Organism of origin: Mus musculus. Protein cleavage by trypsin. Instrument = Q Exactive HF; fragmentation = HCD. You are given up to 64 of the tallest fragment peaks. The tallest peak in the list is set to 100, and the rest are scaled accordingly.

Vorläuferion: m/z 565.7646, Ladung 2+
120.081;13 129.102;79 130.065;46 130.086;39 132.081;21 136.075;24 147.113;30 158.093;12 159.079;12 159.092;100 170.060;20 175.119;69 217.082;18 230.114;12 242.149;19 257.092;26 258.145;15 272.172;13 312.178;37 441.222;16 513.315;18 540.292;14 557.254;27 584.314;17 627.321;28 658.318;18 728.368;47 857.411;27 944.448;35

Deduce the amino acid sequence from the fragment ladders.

The neutral mass calculated from the precursor m/z 565.7646 and charge 2+ is 1129.515 Da.

For the y series, read from the C-terminus and start from water plus a proton (19.018):
y1 175.119: +156.101 = R
y2 312.178: +137.059 = H
y3 441.222: +129.044 = E
y4 540.292: +99.070 = V
y5 627.321: +87.029 = S
y6 728.368: +101.047 = T
y7 857.411: +129.043 = E
y8 944.448: +87.037 = S
Subtracting the last y ion from MH+: 186.07 = W

matched_peptide = WSETSVEHR; calculated_mass = 1129.515 Da.

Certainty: 99%
Fragment matches: 159.092 (W immonium); 175.119 (y(1)); 728.368 (y(6)); 312.178 (y(2)); 944.448 (y(8)); 627.321 (y(5)); 557.254 (precursor-NH3^2+); 857.411 (y(7)); 217.082 (int(SE)); 441.222 (y(3)); 540.292 (y(4)); 158.093 (y(1)-NH3)